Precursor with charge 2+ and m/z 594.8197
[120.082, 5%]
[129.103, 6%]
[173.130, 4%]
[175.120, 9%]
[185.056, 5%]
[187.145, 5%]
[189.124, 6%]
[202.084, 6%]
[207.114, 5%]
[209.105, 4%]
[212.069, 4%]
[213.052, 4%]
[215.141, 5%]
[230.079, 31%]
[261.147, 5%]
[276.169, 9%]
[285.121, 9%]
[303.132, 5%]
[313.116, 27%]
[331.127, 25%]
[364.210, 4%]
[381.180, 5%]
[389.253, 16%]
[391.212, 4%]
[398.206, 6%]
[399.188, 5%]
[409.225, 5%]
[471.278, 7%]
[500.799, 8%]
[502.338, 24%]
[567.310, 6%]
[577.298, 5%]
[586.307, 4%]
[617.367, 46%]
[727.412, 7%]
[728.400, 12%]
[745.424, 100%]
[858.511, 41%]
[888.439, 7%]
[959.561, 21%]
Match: DNTLQDILTR
Confidence in the match: 99%
Lower-ranked matches: none
Modified residues: none; Chemical formula: C49H85N15O19; Theoretical neutral mass: 1187.6146 Da; Bond coverage: 8 of 9; Source protein: Valine--tRNA ligase (valS, A0A1M6FKP0); Order not shown by the fragments: D1-N2
Fragment assignments: y1 at 175.120, internal TL-CO at 187.145, a2 at 202.084, b2-H2O at 212.069, b2-NH3 at 213.052, internal TL at 215.141, b2 at 230.079, y2 at 276.169, a3 at 303.132, b3-H2O at 313.116, b3 at 331.127, y6-H2O++ at 364.210, y3 at 389.253, y8-H2O++ at 471.278, y4 at 502.338, precursor-NH3++ at 586.307, y5 at 617.367, y6-H2O at 727.412, y6-NH3 at 728.400, y6 at 745.424, y7 at 858.511, y8 at 959.561

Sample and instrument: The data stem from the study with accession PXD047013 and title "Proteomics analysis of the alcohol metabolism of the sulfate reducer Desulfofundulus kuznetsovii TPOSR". organism=Desulfofundulus sp. TPOSR. The sample: strain: TPOSR (DSM 110707); genome: GCF_011393055.1; material: cells; treatment: methanol (20 mM) as electron donor; time: mid-exponential phase. The protein sample was treated with trypsin for digestion. The measurements used Orbitrap Exploris 480 as the mass spectrometer and HCD for fragmentation.